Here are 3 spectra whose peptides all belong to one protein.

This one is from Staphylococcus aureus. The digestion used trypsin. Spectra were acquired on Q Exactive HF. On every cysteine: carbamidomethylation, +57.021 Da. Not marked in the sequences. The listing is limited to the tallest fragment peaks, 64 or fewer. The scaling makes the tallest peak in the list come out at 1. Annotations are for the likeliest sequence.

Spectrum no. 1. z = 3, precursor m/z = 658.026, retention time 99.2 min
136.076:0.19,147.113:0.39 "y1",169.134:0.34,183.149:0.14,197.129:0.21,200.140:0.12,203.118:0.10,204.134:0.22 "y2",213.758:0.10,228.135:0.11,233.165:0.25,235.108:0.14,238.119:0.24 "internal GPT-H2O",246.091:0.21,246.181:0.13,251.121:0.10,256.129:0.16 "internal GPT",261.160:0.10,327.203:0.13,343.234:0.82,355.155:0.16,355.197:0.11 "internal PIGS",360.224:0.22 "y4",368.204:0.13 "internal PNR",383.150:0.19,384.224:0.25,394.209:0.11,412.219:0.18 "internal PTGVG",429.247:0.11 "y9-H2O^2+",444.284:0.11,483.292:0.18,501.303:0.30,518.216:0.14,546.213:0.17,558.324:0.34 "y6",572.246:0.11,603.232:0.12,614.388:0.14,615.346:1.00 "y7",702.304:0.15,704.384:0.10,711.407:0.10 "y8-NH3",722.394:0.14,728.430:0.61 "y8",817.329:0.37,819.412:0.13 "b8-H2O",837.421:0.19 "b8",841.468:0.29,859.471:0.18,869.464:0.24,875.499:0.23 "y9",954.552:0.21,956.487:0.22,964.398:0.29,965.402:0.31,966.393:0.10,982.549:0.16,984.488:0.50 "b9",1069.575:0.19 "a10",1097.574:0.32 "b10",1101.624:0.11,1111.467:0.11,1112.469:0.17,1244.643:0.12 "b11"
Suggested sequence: DPNRPIGSFLFLGPTGVGK
Confidence: 99%

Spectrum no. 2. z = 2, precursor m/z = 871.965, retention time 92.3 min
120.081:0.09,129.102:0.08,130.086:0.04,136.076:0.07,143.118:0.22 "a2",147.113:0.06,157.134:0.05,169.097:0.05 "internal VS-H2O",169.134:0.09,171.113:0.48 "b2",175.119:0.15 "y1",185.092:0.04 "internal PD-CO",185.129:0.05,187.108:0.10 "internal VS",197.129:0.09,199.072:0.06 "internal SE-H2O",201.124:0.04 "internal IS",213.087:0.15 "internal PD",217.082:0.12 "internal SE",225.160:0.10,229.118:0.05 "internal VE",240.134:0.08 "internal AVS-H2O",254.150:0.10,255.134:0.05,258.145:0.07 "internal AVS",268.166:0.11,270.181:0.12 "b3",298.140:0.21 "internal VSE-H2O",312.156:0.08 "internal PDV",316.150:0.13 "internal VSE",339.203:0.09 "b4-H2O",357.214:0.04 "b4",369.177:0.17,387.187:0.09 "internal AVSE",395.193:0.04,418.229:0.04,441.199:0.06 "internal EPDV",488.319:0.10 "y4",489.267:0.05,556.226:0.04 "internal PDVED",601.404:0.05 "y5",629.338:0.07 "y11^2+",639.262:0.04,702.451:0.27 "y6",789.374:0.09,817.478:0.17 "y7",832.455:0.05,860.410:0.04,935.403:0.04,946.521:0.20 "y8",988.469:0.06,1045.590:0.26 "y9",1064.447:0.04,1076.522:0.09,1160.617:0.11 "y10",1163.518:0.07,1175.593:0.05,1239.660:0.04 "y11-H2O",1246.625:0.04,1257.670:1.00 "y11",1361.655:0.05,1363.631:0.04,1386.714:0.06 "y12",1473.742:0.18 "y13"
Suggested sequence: VAVSEPDVEDTISILR
Confidence: 99%
Probable second peptide in the scan: AIEEEFGVTAAAPVAVAGAAGGADAAAEK (3+), giving 147.113 (y1), 185.129 (b2), 418.229 (y4), 489.267 (y5), 789.374 (y9), 860.410 (y10), 988.469 (y12)

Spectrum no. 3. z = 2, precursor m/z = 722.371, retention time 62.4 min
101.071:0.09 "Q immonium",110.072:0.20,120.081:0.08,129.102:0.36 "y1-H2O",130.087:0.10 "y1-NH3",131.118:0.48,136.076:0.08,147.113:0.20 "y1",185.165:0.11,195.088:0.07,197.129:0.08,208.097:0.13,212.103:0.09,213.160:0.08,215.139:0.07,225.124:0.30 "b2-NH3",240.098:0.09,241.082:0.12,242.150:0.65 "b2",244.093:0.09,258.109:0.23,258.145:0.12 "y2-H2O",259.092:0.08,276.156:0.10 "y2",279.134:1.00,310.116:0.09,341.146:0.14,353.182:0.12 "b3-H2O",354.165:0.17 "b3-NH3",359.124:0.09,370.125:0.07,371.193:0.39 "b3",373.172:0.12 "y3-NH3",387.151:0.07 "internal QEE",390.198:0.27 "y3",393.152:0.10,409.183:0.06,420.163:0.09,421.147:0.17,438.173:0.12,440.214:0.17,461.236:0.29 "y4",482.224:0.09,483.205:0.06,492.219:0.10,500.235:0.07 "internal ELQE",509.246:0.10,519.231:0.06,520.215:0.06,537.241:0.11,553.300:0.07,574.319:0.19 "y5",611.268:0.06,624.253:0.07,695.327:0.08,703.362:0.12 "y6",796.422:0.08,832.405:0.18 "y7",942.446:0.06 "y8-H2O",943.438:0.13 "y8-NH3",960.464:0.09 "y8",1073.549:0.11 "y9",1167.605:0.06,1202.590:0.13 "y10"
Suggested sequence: LQELQEELANEK
Confidence: 99%

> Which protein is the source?
Chaperone protein ClpB (clpB, Q99VB5).

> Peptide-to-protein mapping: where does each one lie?
VAVSEPDVEDTISILR (335-350), LQELQEELANEK (440-451), DPNRPIGSFLFLGPTGVGK (597-615).

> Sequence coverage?
5% coverage, from 47 of 869 residues.